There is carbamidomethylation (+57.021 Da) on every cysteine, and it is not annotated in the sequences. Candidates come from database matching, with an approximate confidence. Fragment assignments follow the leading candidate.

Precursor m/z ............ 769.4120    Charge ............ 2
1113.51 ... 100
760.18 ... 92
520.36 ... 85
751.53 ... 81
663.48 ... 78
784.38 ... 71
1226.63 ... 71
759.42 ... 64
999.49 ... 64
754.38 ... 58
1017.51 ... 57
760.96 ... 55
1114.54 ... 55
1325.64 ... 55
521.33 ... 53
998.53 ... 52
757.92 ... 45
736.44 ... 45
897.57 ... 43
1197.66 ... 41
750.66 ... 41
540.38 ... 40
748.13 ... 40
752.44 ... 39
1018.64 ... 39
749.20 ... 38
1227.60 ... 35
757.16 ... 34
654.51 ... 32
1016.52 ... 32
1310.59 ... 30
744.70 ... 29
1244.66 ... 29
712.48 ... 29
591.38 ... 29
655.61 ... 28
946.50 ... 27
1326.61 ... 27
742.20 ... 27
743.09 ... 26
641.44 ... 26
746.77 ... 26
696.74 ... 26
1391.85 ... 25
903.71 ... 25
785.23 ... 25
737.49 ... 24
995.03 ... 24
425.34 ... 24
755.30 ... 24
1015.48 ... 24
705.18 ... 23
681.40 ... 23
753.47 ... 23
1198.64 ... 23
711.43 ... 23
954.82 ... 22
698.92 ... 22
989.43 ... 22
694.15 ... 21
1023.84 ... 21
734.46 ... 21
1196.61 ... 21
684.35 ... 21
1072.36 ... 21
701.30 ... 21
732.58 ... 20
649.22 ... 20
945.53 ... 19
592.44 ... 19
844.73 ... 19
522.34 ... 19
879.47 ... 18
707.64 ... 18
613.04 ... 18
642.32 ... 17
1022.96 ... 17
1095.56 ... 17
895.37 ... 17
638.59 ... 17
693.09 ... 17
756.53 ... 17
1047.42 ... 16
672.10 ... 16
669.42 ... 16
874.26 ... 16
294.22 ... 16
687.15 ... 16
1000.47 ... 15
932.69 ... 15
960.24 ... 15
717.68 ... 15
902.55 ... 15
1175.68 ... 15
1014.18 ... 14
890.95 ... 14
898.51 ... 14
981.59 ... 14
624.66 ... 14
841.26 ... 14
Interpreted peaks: y2 or b3-H2O (294.22); b4 (425.34); b5 or y4 (540.38); b6 (641.44); y11++ (663.48); y5 (669.42); b7-H2O (736.44); b7-H2O 13C (737.49); b7 (754.38); b7 13C (755.30); p-H2O++ (760.18); y6 (784.38); y6 13C (785.23); y7-H2O (879.47); y7 (897.57); y7 13C (898.51); y8 (998.53); y9-H2O (1095.56); y9 (1113.51); y9 13C (1114.54); y10 (1226.63); y10 13C (1227.60); b11 (1244.66); y11 (1325.64); y11 13C (1326.61); b12 (1391.85)
Candidate: IVVLDTLDEM[Oxidation]VFK
Reliability: 99%
Mods: oxidation on M10; Calculated mass: 1536.8109 Da; Mass error: -1.0 ppm; Matched intensity: 35%; Bonds covered: 9 of 12; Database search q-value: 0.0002; Order taken from the database: I1-V2, E9-V11

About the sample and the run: Sample source (organism): Ceratopteris richardii. Sample conditions: run type: fraction series; material: frond extract; extract: native extract, size exclusion chromatography. The protein sample was treated with trypsin for digestion. Measured on Orbitrap Fusion. Expect fragment mass errors of up to 0.5 m/z.